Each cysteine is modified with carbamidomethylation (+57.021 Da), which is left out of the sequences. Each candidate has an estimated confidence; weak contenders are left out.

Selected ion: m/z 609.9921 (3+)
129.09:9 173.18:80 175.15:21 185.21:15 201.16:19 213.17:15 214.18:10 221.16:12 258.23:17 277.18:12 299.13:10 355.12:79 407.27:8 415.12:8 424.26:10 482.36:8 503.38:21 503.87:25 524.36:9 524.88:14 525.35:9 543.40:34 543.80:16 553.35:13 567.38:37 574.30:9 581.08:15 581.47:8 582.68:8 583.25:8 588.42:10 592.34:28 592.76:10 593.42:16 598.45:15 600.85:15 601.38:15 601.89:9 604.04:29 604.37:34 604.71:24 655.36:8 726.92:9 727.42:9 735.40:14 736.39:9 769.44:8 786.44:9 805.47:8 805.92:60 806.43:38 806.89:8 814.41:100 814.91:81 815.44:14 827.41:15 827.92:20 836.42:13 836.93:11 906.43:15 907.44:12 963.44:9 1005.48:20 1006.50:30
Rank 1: SIGTCNRPLGAGEALRR - confident
PTMs: only the fixed ones
Theoretical neutral mass: 1826.9533 Da
Error: +0.6 ppm
Matched intensity: 30%
From protein: Spermatid perinuclear RNA-binding protein (STRBP, Q96SI9)
Protein's organism: Homo sapiens
Neutral mass: 1826.954 Da
What each peak is: 814.41 y15++, 173.18 a2, 543.40 y15+++, 604.37 p-H2O+++, 175.15 y1, 827.92 b16++, 201.16 b2, 258.23 b3, 598.45 y11++, 735.40 y13++, 592.76 b12++, 655.36 y12++, 415.12 y8++

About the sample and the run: The sample was sourced from Homo sapiens. The enzyme used for digestion was trypsin. Fragmentation was carried out by HCD, with Orbitrap Fusion Lumos as the instrument. Low-resolution MS/MS; allow 0.5 m/z on fragment masses.